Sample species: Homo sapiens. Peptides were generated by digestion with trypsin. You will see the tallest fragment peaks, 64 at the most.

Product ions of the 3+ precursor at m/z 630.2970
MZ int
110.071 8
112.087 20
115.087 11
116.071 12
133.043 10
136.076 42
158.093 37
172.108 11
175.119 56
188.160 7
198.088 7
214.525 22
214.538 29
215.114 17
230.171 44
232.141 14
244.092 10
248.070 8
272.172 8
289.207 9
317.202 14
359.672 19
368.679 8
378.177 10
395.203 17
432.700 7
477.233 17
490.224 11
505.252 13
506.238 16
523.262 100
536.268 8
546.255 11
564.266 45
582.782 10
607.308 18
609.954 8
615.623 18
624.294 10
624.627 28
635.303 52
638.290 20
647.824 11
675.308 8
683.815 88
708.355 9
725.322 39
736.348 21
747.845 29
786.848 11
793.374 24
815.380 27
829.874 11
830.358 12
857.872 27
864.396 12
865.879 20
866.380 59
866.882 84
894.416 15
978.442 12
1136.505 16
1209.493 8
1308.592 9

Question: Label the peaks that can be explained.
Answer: imm R-NH3 112.087, imm C(cam) 133.043, imm Y 136.076, y1-NH3 158.093, y1 175.119, y2-NH3 215.114, tag ion 230.171, y2 232.141, internal DQ 244.092, internal C(cam)S 248.070, a1 289.207, b1 317.202, y3-NH3 378.177, y3 395.203, y7-NH3²⁺ 432.700, b2 477.233, y4-H2O 505.252, y4-NH3 506.238, y4 523.262, a3 536.268, b3-H2O 546.255, b3 564.266, b9²⁺ 582.782, a4 607.308, precursor-H2O³⁺ 624.294, precursor-NH3³⁺ 624.627, b4 635.303, y5 638.290, b11-NH3²⁺ 675.308, b11²⁺ 683.815, a5 708.355, y6 725.322, b5 736.348, b12²⁺ 747.845, y14²⁺ 786.848, b6 793.374, y7-NH3 864.396, b7 894.416, y8-NH3 978.442, y10-NH3 1136.505, y12-NH3 1308.592

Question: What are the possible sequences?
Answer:
1) (tmt)-SC(cam)SATGTNRSDQYGR - 99%

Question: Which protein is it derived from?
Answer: Protease 1 (P15636, Achromobacter lyticus), residues 420 to 434.